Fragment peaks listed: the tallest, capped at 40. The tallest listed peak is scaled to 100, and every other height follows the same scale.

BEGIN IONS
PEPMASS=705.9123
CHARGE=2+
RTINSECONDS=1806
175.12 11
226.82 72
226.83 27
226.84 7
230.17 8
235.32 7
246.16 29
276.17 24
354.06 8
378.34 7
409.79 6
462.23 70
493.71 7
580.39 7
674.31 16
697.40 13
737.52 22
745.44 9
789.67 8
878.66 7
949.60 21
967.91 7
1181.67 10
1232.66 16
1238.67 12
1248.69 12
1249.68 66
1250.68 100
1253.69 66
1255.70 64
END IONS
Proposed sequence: [+304.2071]-K[+304.2071]PDSEAR (confidence 95%)
Elemental formula: C48[13C]14H105N13[15N]4O19 | Calculated mass: 1409.8124 Da | Explained intensity: 25% | Bond coverage: 4 of 6 | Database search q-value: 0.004 | Protein: Penicillin-binding protein 1A (mrcA, Q6MRC8) | Residues: 424-430 | Order taken from the database: P2-D3, S4-E5
Explained peaks: 462.23: y4; 246.16: y2; 737.52: b1; 949.60: b3; 674.31: y6; 697.40: p-NH3^2+; 175.12: y1

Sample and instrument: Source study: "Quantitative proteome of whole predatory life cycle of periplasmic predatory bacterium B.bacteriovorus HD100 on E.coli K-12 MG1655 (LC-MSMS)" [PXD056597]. Source organism: Bdellovibrio bacteriovorus HD100. The sample: strain: HD100 and K-12 MG1655; material: cell pellet; genotype: wild type; medium: Ca/HEPES buffer. Protease for the digest: trypsin. Acquisition was done on Orbitrap Fusion Lumos.